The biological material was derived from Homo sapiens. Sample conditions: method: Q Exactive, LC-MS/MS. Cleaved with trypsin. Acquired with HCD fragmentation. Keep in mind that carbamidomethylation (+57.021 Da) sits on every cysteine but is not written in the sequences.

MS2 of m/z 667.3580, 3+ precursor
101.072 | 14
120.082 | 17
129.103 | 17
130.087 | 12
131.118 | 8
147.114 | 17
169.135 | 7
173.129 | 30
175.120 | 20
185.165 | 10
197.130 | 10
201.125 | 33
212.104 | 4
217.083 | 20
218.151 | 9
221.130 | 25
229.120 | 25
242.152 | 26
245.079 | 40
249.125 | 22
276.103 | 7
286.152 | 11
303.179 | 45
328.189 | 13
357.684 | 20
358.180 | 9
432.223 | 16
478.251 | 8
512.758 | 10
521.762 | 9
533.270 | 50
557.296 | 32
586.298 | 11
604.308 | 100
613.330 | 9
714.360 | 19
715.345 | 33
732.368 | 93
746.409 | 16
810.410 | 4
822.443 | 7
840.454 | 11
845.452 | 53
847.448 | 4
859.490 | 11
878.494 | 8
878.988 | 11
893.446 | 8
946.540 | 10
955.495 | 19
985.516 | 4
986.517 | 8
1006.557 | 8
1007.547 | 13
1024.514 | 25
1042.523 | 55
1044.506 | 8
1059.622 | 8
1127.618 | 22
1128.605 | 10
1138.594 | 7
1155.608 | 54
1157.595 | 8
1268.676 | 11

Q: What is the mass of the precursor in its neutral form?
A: Result 1999.052 Da; calc: (m/z − 1.00728) × 3.

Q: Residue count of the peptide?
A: The peptide has 17 residues.

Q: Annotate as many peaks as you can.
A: y1 (175.120); y2 (303.179); y3 (432.223); y4 (533.270); y5 (604.308); y6 (732.368); y7 (845.452); y15++ (878.494); b2 (245.079); b5 (613.330); b7 (840.454); b8 (955.495); b8++ (478.251); b9 (1042.523); b9++ (521.762); b10 (1155.608); b11 (1268.676); y2-NH3 (286.152); y5-H2O (586.298); y6-H2O (714.360); y6-NH3 (715.345); y6-H2O++ (357.684); b7-H2O (822.443); b9-H2O (1024.514); b9-H2O++ (512.758); a2 (217.083); a10 (1127.618); internal-SI-CO (173.129); internal-SI (201.125); internal-LQ (242.152); imm(Q) (101.072); y15++ 13C (878.988)

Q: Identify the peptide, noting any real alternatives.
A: DEIVRLNDSILQATEQR - 0.99